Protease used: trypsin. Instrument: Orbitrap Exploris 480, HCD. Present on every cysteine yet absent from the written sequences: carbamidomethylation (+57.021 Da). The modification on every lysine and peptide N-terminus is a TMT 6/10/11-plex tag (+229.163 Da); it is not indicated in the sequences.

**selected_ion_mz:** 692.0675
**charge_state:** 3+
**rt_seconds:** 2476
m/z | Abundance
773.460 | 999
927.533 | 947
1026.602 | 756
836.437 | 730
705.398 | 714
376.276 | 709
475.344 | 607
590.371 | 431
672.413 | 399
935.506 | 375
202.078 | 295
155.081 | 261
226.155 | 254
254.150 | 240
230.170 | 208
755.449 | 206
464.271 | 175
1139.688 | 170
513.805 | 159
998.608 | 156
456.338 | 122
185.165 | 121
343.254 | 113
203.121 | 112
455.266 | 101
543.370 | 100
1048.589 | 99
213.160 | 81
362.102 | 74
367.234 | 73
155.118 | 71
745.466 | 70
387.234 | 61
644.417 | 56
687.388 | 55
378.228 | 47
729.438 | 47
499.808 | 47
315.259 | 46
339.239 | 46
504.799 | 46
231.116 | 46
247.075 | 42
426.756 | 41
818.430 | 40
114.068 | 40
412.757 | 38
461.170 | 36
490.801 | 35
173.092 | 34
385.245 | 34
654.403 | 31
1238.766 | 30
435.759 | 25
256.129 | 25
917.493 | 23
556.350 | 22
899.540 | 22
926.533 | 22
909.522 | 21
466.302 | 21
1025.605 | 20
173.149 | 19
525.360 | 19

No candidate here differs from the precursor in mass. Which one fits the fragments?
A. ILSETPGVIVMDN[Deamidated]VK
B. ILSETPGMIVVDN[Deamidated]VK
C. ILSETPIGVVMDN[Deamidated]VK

A fits best. Counting the matched b and y ions gives 16 for A, 10 for B and 13 for C.

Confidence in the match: 99%
Matched peaks: 155.081 -> internal PG | 185.165 -> internal VI-CO | 203.121 -> internal VM-CO | 213.160 -> internal VI | 230.170 -> intact tag | 231.116 -> internal VM | 247.075 -> internal MD | 254.150 -> internal PGV | 256.129 -> internal TPG | 315.259 -> a1 | 343.254 -> b1 | 362.102 -> internal MDN[Deamidated] | 367.234 -> internal PGVI | 376.276 -> y1 | 456.338 -> b2 | 461.170 -> internal VMDN[Deamidated] | 466.302 -> internal PGVIV | 475.344 -> y2 | 525.360 -> b3-H2O | 543.370 -> b3 | 590.371 -> y3 | 644.417 -> a4 | 654.403 -> b4-H2O | 672.413 -> b4 | 687.388 -> y4-H2O | 705.398 -> y4 | 745.466 -> a5 | 755.449 -> b5-H2O | 773.460 -> b5 | 818.430 -> y5-H2O | 836.437 -> y5 | 899.540 -> a7 | 909.522 -> b7-H2O | 917.493 -> y6-H2O | 927.533 -> b7 | 935.506 -> y6 | 998.608 -> a8 | 1026.602 -> b8 | 1048.589 -> y7 | 1139.688 -> b9 | 1238.766 -> b10